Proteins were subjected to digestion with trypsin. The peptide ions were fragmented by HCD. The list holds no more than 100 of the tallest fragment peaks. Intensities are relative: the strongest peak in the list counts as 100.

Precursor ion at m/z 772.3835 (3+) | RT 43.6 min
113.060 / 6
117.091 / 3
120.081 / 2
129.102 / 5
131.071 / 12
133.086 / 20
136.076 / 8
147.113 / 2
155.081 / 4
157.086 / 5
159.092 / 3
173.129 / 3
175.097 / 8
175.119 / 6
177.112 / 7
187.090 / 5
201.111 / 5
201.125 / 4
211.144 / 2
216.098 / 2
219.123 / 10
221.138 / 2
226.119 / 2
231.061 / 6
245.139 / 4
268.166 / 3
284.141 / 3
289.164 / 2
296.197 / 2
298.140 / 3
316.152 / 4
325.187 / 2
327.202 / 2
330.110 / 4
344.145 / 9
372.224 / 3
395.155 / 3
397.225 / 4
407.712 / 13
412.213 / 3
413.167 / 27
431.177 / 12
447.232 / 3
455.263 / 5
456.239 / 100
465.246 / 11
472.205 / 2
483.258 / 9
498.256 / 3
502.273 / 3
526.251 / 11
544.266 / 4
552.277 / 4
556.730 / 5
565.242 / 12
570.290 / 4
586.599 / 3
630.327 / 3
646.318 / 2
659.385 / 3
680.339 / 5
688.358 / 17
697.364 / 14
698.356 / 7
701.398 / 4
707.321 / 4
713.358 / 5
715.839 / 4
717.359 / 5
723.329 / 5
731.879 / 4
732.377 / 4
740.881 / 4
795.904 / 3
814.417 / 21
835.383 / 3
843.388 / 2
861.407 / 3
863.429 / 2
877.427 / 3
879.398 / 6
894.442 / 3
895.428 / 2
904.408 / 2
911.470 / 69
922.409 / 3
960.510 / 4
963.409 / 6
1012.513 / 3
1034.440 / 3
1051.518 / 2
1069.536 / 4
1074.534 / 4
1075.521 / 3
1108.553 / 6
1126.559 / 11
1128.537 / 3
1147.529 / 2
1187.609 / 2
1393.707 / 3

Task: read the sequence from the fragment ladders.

For precursor m/z 772.3835 and charge 3+: neutral mass 2314.129 Da.

y series, read from the C-terminus, starting from water plus a proton (19.018):
y1 175.119: +156.101 = R
y? 502.273: +327.154 = an unassigned stretch
y? 630.327: +128.054 = Q
y? 717.359: +87.032 = S
y? 814.417: +97.058 = P
y? 911.470: +97.053 = P
y? 1012.513: +101.043 = T
y? 1069.536: +57.023 = G
y? 1126.559: +57.023 = G
y? 1393.707: +267.148 = an unassigned stretch
Delta (MH+ - last y): 921.43 = an unassigned stretch

b series, reading in from the N-terminus, initial value a proton (1.007):
b2 231.061: +230.054 = a mass that would fit D + D
b3 344.145: +113.084 = L/I
b4 431.177: +87.032 = S
b5 544.266: +113.089 = L/I
b6 707.321: +163.055 = Y
b? 835.383: +128.062 = a gap, perhaps Q, or A + G
b? 922.409: +87.026 = S

These steps get as far as [gap 230.054]LSLY[gap 128.062]S[gap 267.148]GGTPPSQ[gap 327.154]R, leaving the gaps open. Each L may be isoleucine.

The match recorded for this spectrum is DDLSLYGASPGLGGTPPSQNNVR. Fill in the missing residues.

The gap of 230.054 is DD, calculated 230.054.
The gap of 128.062 is GA, calculated 128.059.
The gap of 267.148 is PGL, calculated 267.158.
The gap of 327.154 is NNV, calculated 327.154.
Its calculated mass is 2314.119 Da, and the precursor gives 2314.129.

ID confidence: 0.99
Peaks accounted for: 175.119 y1, 502.273 y4, 630.327 y5, 717.359 y6, 814.417 y7, 407.712 y7²⁺, 911.470 y8, 456.239 y8²⁺, 1012.513 y9, 1069.536 y10, 1126.559 y11, 1393.707 y14, 697.364 y14²⁺, 740.881 y15²⁺, 231.061 b2, 344.145 b3, 431.177 b4, 544.266 b5, 707.321 b6, 835.383 b8, 922.409 b9, 894.442 y8-NH3, 447.232 y8-H2O²⁺, 1051.518 y10-H2O, 1108.553 y11-H2O, 688.358 y14-H2O²⁺, 731.879 y15-H2O²⁺, 795.904 y17-H2O²⁺, 877.427 y18-H2O²⁺, 413.167 b4-H2O, 526.251 b5-H2O, 904.408 b9-H2O, 316.152 a3, 155.081 int PG, 173.129 int LS-CO, 201.125 int LS, 216.098 int SQ, 268.166 int PGL, 325.187 int PGLG, 483.258 int PGLGGT, 136.076 imm. Y, 732.377 y15-H2O²⁺+i